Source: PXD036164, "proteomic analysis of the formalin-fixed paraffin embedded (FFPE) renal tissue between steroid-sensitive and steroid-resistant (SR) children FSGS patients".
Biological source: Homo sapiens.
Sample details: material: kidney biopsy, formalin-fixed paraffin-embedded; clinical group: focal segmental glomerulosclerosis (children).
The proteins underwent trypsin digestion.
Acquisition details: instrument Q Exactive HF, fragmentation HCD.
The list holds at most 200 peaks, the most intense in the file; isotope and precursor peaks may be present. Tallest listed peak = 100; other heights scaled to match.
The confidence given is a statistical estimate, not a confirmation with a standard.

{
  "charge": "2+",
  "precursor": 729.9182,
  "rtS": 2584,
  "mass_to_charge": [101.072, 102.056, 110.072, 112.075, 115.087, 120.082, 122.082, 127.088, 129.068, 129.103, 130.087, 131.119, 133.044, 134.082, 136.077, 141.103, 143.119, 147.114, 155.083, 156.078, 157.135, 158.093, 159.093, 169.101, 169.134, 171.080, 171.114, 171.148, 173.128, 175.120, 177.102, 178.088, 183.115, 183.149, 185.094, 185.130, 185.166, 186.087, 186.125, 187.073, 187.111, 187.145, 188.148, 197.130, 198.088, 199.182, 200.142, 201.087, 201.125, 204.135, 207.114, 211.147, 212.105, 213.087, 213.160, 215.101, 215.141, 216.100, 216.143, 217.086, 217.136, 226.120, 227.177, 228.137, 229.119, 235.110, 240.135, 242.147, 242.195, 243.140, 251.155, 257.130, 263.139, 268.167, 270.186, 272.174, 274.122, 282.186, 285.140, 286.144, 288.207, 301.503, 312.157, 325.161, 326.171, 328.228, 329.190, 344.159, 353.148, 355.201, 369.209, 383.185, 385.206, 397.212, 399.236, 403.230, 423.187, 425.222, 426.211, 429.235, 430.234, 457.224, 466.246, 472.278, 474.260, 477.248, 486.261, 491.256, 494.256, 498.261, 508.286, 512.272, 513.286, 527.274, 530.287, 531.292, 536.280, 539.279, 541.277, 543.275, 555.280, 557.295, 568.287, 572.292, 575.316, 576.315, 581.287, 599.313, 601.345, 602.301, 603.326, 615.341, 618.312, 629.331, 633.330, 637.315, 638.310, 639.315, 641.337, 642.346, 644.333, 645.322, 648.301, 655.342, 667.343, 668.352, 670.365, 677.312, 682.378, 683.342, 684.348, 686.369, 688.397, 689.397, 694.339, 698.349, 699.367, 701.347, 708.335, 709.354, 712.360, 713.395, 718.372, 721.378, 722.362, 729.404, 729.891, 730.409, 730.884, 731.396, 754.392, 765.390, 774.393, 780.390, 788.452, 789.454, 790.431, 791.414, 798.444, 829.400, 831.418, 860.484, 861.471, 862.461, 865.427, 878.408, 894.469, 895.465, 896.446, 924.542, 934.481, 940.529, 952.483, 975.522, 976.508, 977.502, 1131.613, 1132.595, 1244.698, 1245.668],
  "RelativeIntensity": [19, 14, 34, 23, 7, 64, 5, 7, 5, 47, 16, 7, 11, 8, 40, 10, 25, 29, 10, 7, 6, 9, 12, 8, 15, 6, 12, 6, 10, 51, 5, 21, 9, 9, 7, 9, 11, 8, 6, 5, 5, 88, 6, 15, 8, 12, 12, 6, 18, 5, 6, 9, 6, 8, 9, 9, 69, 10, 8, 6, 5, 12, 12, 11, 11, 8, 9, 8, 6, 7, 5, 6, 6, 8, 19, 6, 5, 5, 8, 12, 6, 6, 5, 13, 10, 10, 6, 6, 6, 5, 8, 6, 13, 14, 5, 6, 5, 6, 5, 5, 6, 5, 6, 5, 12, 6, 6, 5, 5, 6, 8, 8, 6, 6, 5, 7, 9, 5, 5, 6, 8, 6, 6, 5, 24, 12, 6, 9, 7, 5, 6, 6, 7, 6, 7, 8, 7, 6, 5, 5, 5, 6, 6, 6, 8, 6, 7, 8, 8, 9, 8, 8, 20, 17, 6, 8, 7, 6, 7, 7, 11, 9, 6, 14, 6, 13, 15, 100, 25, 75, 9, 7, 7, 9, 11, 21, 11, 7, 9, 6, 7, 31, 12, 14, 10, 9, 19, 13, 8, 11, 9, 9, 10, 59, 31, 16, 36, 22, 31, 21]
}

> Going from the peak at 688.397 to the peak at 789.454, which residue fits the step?
Observed difference: 101.057. Matching residue: threonine (T). Residue mass: 101.048.

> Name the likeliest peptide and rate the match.
TILK(fo)DATLTALDR
Match confidence: 0.90

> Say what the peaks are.
y1-NH3 at 158.093, y1 at 175.120, a2 at 187.145, a2 isotope at 188.148, b2-H2O at 197.130, b2 at 215.141, b2 isotope at 216.143, b3 at 328.228, y3 at 403.230, y4 at 474.260, y10-H2O 2+ at 557.295, y5 at 575.316, y5 isotope at 576.315, y6 at 688.397, y6 isotope at 689.397, b7-NH3 at 754.392, y7 at 789.454, y8 at 860.484, y9 at 975.522, y10 at 1131.613, y11 at 1244.698

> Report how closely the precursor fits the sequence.
Calc. m/z 729.9118, error +8.8 ppm.